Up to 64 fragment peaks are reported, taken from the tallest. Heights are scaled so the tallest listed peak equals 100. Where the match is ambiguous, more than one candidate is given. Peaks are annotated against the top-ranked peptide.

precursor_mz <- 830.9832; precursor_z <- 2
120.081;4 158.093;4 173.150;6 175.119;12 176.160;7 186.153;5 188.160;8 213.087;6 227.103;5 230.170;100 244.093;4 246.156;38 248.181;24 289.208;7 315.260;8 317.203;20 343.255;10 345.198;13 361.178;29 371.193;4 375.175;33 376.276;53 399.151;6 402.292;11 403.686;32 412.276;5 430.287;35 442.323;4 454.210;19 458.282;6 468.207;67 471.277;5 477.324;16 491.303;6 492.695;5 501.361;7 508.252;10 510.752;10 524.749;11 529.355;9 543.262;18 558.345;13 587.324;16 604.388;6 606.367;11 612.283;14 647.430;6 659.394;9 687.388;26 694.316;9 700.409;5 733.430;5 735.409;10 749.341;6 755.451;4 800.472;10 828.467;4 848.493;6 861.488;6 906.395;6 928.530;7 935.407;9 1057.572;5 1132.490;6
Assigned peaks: y1 (376.276), y2 (491.303), y3 (604.388), y4 (733.430), y5 (861.488), b1 (317.203), b2 (430.287), b3 (558.345), b4 (687.388), b5 (800.472), b6 (928.530), b7 (1057.572), b2-H2O (412.276), a1 (289.208), a2 (402.292), a4 (659.394), internal IQE (371.193), whole tag (230.170)
Best hit: [TMT6plex]-SIQEIQELDK[TMT6plex] (0.99)
PTMs: a TMT 6/10/11-plex tag on the N-terminus and a TMT 6/10/11-plex tag on K10
Monoisotopic mass: 1659.9449 Da
Precursor mass error: +4.2 ppm
Bonds covered: 9 of 9
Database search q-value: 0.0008
Taxon: Mus musculus
Neutral mass: 1659.952 Da
Stretches of unproven order: none

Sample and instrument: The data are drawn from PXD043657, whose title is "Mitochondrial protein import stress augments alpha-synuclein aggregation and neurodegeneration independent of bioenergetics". The sample originates from Mus musculus. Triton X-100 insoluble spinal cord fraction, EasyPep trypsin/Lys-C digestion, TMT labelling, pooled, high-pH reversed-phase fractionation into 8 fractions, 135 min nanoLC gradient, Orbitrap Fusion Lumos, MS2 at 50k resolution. Sample details: material: spinal cord, Triton X-100 insoluble fraction; extract: 0.5% Triton X-100 insoluble fraction. Enzymatic digestion was performed using trypsin. Spectrometer: Orbitrap Fusion Lumos.